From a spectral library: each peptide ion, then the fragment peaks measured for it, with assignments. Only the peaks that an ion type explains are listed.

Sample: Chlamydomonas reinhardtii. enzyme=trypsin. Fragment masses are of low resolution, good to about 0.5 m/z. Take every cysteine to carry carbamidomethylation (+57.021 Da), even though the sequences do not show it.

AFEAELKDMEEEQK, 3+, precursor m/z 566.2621
191.09, int 0.08 (a(2))
219.19, int 0.10 (b(2))
331.16, int 0.10 (b(6)++ or b(3)-NH3)
348.11, int 0.03 (b(3))
533.31, int 0.05 (y(4))
548.20, int 0.04 (b(5))
640.00, int 0.09 (y(10)++)
675.57, int 0.30 (y(11)++)
740.05, int 1.00 (y(12)++)
775.98, int 0.03 (b(13)++)
813.54, int 0.03 (y(13)++)
908.43, int 0.04 (y(7))
Confidence: 0.99